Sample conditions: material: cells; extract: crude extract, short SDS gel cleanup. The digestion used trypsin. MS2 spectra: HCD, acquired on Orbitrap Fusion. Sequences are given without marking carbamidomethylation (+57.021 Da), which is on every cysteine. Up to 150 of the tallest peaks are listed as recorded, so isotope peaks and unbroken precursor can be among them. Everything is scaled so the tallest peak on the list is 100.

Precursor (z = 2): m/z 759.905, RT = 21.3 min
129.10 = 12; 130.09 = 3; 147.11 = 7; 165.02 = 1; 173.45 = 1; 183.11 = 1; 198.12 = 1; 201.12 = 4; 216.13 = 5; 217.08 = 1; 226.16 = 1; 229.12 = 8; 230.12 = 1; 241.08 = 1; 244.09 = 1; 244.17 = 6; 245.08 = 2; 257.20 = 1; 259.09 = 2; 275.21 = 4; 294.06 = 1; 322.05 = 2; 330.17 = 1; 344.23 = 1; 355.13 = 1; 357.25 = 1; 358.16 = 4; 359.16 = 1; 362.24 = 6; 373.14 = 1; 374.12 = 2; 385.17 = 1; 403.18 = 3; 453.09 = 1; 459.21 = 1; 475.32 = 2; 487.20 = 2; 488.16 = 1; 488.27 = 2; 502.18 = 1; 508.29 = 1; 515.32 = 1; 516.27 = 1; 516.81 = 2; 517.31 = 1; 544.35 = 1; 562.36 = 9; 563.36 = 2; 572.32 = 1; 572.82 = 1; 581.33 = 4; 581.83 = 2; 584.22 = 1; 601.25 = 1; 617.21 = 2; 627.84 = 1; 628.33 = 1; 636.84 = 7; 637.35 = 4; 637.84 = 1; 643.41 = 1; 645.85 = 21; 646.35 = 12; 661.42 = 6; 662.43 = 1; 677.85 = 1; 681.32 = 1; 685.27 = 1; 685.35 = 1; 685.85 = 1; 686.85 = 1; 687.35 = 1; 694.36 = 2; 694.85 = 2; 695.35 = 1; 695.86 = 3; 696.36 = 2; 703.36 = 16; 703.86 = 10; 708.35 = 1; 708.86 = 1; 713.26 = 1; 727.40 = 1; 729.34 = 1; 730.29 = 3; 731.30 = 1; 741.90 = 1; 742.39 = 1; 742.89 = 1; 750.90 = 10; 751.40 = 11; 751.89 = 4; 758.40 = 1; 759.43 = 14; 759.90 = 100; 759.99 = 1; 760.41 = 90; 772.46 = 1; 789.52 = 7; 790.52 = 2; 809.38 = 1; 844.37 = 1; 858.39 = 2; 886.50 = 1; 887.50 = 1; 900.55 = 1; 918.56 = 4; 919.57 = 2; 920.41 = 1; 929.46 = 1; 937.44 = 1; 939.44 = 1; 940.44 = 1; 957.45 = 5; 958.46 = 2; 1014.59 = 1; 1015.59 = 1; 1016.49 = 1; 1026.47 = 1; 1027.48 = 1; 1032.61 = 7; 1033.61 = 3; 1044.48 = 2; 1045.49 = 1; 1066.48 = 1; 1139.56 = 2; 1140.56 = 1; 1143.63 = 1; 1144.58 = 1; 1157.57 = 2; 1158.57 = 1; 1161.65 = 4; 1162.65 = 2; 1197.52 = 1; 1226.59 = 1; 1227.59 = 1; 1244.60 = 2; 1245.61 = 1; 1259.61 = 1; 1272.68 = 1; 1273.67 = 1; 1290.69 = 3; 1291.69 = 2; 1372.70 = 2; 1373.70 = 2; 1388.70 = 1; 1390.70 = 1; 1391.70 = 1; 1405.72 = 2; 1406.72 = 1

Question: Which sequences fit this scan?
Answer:
1. IDEENEKVSLSKK (99%)

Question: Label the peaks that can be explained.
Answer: [(147.11, "y1 +K"), (275.21, "y2 +K"), (362.24, "y3 +S"), (475.32, "y4 +L"), (562.36, "y5 +S"), (661.42, "y6 +V"), (789.52, "y7 +K"), (918.56, "y8 +E"), (1032.61, "y9 +N"), (516.81, "y9²⁺"), (1161.65, "y10 +E"), (581.33, "y10²⁺"), (1290.69, "y11 +E"), (645.85, "y11²⁺"), (1405.72, "y12 +D"), (703.36, "y12²⁺"), (229.12, "b2 +ID"), (358.16, "b3 +E"), (487.20, "b4 +E"), (601.25, "b5 +N"), (730.29, "b6 +E"), (858.39, "b7 +K"), (957.45, "b8 +V"), (1044.48, "b9 +S"), (1157.57, "b10 +L"), (1244.60, "b11 +S"), (1372.70, "b12 +K"), (686.85, "b12²⁺"), (129.10, "y1-H2O"), (130.09, "y1-NH3"), (257.20, "y2-H2O"), (344.23, "y3-H2O"), (544.35, "y5-H2O"), (643.41, "y6-H2O"), (900.55, "y8-H2O"), (1014.59, "y9-H2O"), (508.29, "y9-NH3²⁺"), (1143.63, "y10-H2O"), (572.32, "y10-H2O²⁺"), (1272.68, "y11-H2O"), (636.84, "y11-H2O²⁺"), (1388.70, "y12-NH3"), (694.36, "y12-H2O²⁺"), (694.85, "y12-NH3²⁺"), (584.22, "b5-NH3"), (713.26, "b6-NH3"), (939.44, "b8-H2O"), (1026.47, "b9-H2O"), (1139.56, "b10-H2O"), (1226.59, "b11-H2O"), (677.85, "b12-H2O²⁺"), (201.12, "a2"), (330.17, "a3"), (459.21, "a4"), (929.46, "a8"), (1016.49, "a9"), (750.90, "precursor-H2O²⁺"), (759.90, "precursor²⁺"), (198.12, "int(SK-H2O)"), (216.13, "int(SK)"), (217.08, "int(DE-CO)"), (241.08, "int(EE-H2O)"), (244.09, "int(EN)"), (245.08, "int(DE)"), (259.09, "int(EE)"), (355.13, "int(EEN-H2O)"), (373.14, "int(EEN)"), (374.12, "int(DEE)"), (488.16, "int(DEEN)"), (502.18, "int(EENE)"), (230.12, "b2 M+1"), (359.16, "b3 M+1"), (517.31, "y9²⁺ M+1"), (563.36, "y5 M+1"), (572.82, "y10-H2O²⁺ M+1"), (581.83, "y10²⁺ M+1"), (637.35, "y11-H2O²⁺ M+1"), (646.35, "y11²⁺ M+1"), (662.43, "y6 M+1"), (687.35, "b12²⁺ M+1"), (695.35, "y12-NH3²⁺ M+1"), (703.86, "y12²⁺ M+1"), (731.30, "b6 M+1"), (751.40, "precursor-H2O²⁺ M+1"), (760.41, "precursor²⁺ M+1"), (790.52, "y7 M+1"), (919.57, "y8 M+1"), (940.44, "b8-H2O M+1"), (958.46, "b8 M+1"), (1027.48, "b9-H2O M+1"), (1033.61, "y9 M+1"), (1045.49, "b9 M+1"), (1140.56, "b10-H2O M+1"), (1158.57, "b10 M+1"), (1162.65, "y10 M+1"), (1227.59, "b11-H2O M+1"), (1245.61, "b11 M+1"), (1273.67, "y11-H2O M+1"), (1291.69, "y11 M+1"), (1373.70, "b12 M+1"), (1406.72, "y12 M+1")]